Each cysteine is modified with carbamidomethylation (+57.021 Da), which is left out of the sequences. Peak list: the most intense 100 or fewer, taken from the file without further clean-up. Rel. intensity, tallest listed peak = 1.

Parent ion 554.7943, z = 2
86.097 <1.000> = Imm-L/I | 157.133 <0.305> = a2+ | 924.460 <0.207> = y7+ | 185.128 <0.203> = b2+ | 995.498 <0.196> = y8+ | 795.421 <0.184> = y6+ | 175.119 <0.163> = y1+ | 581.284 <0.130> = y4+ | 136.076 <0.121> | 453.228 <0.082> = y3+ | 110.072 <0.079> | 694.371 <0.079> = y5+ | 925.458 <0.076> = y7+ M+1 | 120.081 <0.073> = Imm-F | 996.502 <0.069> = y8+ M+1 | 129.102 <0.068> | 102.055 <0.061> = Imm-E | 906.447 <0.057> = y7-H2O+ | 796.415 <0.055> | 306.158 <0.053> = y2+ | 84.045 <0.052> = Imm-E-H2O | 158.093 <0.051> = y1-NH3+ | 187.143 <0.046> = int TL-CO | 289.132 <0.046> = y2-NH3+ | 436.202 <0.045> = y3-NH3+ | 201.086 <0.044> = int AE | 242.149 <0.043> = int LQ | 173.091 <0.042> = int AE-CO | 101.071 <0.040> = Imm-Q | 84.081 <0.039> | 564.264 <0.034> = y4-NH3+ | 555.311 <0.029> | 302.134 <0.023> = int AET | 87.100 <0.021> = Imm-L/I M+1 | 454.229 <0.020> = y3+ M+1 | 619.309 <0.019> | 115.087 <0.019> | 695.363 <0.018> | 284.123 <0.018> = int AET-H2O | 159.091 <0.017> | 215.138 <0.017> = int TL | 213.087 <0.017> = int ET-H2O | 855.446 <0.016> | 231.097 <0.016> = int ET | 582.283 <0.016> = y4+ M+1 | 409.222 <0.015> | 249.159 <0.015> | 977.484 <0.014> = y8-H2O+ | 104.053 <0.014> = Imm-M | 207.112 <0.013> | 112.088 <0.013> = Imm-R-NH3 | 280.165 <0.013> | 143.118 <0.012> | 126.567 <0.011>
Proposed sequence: IAETLQFMR (prob. 0.99)
Elemental formula: C49H81N13O14S
Calculated mass: 1107.5747 Da
Error: -0.6 ppm
Bonds covered: 8 of 8
Peptide ends: one end was not made by the enzyme

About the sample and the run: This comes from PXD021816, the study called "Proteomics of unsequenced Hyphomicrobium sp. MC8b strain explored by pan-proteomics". Species sampled: Hyphomicrobium sp. MC8b. The sample: strain: MC8b; material: cells; medium: mineral minimal medium; time: exponential phase; genome: PRJEB40967. Enzymatic digestion was performed using trypsin. These spectra were measured on Q Exactive HF.